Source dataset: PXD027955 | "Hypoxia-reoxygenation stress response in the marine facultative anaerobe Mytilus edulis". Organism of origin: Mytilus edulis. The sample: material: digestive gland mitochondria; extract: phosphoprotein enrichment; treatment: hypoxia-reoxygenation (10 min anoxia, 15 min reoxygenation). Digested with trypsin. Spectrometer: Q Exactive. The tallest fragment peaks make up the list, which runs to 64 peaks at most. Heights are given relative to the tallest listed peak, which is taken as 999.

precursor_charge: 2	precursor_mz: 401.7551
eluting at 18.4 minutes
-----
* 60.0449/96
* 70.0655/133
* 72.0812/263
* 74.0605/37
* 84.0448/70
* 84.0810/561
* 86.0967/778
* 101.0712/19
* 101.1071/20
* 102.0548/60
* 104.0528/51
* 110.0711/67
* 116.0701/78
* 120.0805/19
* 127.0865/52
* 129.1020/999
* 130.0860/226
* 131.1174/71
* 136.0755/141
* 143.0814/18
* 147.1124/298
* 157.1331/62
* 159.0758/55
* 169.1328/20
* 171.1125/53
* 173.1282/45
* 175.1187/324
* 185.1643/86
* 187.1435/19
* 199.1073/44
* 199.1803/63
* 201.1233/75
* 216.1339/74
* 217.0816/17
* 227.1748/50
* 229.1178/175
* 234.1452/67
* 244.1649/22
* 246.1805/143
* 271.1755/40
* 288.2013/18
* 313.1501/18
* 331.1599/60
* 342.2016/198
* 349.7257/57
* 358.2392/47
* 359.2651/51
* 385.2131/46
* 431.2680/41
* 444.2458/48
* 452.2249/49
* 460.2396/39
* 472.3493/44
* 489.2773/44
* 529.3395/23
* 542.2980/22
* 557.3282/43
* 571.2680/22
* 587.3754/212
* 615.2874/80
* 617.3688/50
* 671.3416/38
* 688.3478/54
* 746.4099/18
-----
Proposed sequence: SKDLLVK
How sure: high, 98%
Mods: none
Marked peaks: {"y1-H2O": 129.1020, "imm. L/I": 86.0967, "imm. K-NH3": 84.0810, "y1": 147.1124, "imm. V": 72.0812, "y1-NH3": 130.0860, "y5": 587.3754, "internal-DLL": 342.2016, "y2": 246.1805, "a1": 60.0449, "b2": 216.1339, "b3": 331.1599, "y6-NH3^2": 349.7257, "y3": 359.2651, "b4": 444.2458, "y6^2": 358.2392, "b2-NH3": 199.1073, "y4": 472.3493, "b5": 557.3282, "imm. K": 101.1071, "b3-H2O": 313.1501}